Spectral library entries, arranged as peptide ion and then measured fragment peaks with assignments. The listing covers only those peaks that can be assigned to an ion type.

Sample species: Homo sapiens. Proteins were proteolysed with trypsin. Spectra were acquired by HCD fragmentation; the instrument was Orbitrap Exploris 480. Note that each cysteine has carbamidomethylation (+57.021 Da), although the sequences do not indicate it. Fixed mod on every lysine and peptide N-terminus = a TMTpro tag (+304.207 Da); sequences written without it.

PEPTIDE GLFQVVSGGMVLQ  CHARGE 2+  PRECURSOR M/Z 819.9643
120.081: 180 = imm(F) | 147.076: 485 = y1+ | 202.082: 68 = internal SGG | 243.133: 57 = y2-NH3+ | 260.160: 323 = y2+ | 276.134: 46 = internal FQ | 301.150: 74 = internal VSGG | 305.214: 53 = whole tag |
333.123: 96 = internal SGGM | 362.236: 42 = b1+ | 475.320: 257 = b2+ | 622.387: 228 = b3+ | 722.453: 40 = a4+ | 750.446: 1000 = b4+ | 849.514: 964 = b5+ | 948.582: 328 = b6+ |
1035.611: 88 = b7+ | 1149.658: 306 = b9+ | 1252.702: 55 = a10+ | 1280.694: 86 = b10+
Estimated probability: 99%